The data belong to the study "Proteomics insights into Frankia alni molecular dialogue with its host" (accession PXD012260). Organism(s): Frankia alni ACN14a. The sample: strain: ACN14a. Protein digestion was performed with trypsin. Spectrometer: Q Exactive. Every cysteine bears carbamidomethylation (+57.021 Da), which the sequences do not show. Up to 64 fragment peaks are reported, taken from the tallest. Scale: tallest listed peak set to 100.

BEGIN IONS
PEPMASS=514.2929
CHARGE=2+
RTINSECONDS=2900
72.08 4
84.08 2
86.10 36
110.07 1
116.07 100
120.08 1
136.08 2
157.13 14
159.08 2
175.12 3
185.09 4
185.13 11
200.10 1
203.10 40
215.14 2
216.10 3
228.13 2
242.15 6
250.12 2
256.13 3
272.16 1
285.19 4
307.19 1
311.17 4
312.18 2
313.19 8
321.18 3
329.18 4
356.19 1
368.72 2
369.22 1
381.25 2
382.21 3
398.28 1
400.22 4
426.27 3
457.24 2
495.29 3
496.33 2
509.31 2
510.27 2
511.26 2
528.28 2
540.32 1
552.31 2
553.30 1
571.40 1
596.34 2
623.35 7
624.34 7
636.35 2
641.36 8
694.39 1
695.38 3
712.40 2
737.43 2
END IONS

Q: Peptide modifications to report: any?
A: Negative.

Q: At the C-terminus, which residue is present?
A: Residue: proline (P).

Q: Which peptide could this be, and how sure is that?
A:
1. LAGAINTLASP [99%]

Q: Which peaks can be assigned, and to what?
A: 86.10 (imm. L/I), 116.07 (y1), 157.13 (a2), 159.08 (internal-AS), 185.09 (y2-H2O), 185.13 (b2), 200.10 (internal-AGA), 203.10 (y2), 215.14 (internal-TL), 216.10 (internal-NT), 228.13 (internal-IN), 242.15 (b3), 256.13 (y3-H2O), 272.16 (internal-LAS), 285.19 (a4), 311.17 (internal-INT-H2O), 313.19 (b4), 329.18 (internal-INT), 356.19 (internal-GAIN), 369.22 (y4-H2O), 398.28 (a5), 400.22 (internal-AINT), 426.27 (b5), 540.32 (b6), 623.35 (b7-H2O), 624.34 (b7-NH3), 641.36 (b7), 737.43 (b8-NH3)

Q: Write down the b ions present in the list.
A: b2, b3, b4, b5, b6 and b7.